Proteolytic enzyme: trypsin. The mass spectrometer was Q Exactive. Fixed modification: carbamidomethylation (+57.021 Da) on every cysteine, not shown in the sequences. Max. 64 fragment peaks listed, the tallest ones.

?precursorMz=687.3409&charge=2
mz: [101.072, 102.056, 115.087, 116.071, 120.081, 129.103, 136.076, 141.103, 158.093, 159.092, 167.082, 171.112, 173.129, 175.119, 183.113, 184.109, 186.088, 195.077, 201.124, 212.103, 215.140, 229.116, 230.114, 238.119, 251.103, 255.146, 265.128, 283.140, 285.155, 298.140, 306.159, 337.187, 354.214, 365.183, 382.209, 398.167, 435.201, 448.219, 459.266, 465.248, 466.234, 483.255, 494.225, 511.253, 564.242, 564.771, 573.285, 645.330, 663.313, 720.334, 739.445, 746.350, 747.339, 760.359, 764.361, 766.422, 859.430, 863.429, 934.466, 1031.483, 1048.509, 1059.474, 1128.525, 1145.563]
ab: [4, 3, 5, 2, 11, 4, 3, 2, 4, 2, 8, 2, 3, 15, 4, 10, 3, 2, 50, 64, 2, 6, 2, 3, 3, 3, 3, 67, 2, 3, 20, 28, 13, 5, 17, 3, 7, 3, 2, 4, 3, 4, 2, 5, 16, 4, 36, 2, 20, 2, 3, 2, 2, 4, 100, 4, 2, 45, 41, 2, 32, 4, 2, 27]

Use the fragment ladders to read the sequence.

Converting the precursor at m/z 687.3409 (2+) to neutral mass gives 1372.667 Da.

y series (read from the C-terminus; start 19.018, water plus a proton):
y1 175.119: +156.101 = R
y2 306.159: +131.040 = M
y3 435.201: +129.042 = E
y4 564.242: +129.041 = E
y5 663.313: +99.071 = V
y6 764.361: +101.048 = T
y7 863.429: +99.068 = V
y8 934.466: +71.037 = A
y9 1048.509: +114.043 = N
y10 1145.563: +97.054 = P
Between the last y ion and the whole peptide (MH+): 228.11 = a gap that may be D + L/I, or E + V, or M + P (this step gives no order)

b series read N-terminus first; origin at a proton (1.007):
b2 229.116: +228.109 = a gap that may be D + L/I, or E + V, or M + P (this step gives no order)
b ion 511.253: +282.137 = a gap that this step does not resolve

Reading, N- to C-terminus: [gap 228.109]PNAVTVEEMR (unresolved stretches are given as masses).

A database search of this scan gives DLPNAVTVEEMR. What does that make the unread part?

228.109 Da is DL, whose residues add up to 228.111.
The peptide's calculated mass is 1372.666 Da.

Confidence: 0.99
Assigned peaks:
102.056: imm. E
158.093: y1-NH3
171.112: internal AV
175.119: y1
184.109: internal PN-CO
186.088: internal NA
201.124: a2
212.103: internal PN
229.116: b2
283.140: internal PNA
285.155: internal NAV
306.159: y2
382.209: internal PNAV
435.201: y3
483.255: a5
494.225: b5-NH3
511.253: b5
564.242: y4
564.771: y10-NH3++
573.285: y10++
663.313: y5
746.350: y6-H2O
747.339: y6-NH3
764.361: y6
863.429: y7
934.466: y8
1031.483: y9-NH3
1048.509: y9
1128.525: y10-NH3
1145.563: y10